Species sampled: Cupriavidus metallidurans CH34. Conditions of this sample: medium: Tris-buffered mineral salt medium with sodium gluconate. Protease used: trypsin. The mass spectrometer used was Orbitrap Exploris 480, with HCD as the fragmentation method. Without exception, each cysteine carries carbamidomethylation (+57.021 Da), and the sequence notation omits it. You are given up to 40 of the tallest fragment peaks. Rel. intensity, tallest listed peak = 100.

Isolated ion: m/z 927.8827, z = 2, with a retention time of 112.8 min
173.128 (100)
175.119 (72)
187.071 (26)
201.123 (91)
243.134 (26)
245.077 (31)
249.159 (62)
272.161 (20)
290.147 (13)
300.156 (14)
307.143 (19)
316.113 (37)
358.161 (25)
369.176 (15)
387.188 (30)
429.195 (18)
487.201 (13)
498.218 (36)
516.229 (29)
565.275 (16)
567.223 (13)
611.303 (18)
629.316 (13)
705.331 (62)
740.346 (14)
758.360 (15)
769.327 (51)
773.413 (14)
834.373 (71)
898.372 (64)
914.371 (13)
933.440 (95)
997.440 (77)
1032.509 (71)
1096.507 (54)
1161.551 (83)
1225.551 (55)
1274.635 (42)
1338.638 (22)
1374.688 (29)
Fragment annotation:
mz,ion
249.159,a2+
307.143,y2+
567.223,y4+
914.371,y7+
What it could be:
1. YISDDFAEAFEMECK [60%]
Probable co-eluting peptide: SLADELEVVEGM(ox)QFDR/2 at m/z 927.43, with y1+ 175.119, b2+ 201.123, b3+ 272.161, y2+ 290.147, b4+ 387.188, b5+ 516.229, y4+ 565.275, b6+ 629.316, b7+ 758.360, y6+ 769.327, y7+ 898.372, y8+ 997.440, y9+ 1096.507, y10+ 1225.551, y11+ 1338.638